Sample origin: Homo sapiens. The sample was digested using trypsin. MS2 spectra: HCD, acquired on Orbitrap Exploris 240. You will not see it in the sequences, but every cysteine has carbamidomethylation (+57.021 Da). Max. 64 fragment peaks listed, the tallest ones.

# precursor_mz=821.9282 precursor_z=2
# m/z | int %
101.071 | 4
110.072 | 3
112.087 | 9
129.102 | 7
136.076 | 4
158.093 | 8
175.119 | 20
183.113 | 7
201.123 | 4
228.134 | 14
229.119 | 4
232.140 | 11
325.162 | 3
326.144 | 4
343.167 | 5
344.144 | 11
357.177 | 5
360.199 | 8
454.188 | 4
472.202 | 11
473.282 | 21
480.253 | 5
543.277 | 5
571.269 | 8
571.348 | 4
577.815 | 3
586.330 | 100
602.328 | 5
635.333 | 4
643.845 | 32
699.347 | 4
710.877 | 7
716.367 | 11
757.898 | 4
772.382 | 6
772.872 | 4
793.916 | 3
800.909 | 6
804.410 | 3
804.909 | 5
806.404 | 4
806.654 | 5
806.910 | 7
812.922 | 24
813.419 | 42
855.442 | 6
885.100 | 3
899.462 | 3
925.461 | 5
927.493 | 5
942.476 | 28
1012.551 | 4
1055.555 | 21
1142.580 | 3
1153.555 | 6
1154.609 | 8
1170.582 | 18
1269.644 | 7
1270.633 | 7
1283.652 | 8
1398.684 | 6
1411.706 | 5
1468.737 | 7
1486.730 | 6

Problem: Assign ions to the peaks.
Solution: {"175.12": "y1", "232.14": "y2", "360.20": "y3", "473.28": "y4", "602.33": "y5", "716.37": "y6", "480.25": "y8(2+)", "586.33": "y10(2+)", "643.85": "y11(2+)", "757.90": "y13(2+)", "228.13": "b3", "357.18": "b4", "472.20": "b5", "571.27": "b6", "927.49": "b9", "1170.58": "b11", "1283.65": "b12", "1411.71": "b13", "1468.74": "b14", "158.09": "y1-NH3", "343.17": "y3-NH3", "699.35": "y6-NH3", "855.44": "y7-NH3", "942.48": "y8-NH3", "1055.56": "y9-NH3", "577.82": "y10-NH3(2+)", "1269.64": "y11-NH3", "635.33": "y11-NH3(2+)", "1398.68": "y12-NH3", "454.19": "b5-H2O", "1153.56": "b11-NH3", "101.07": "a2", "543.28": "a6", "1142.58": "a11", "812.92": "precursor-H2O(2+)", "813.42": "precursor-NH3(2+)", "183.11": "internal-IS-H2O", "201.12": "internal-IS", "229.12": "internal-VE", "344.14": "internal-VED", "112.09": "imm(R-NH3)"}

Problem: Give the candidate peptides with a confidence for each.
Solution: GAVEDVISRNEIQGR
Reliability: 0.99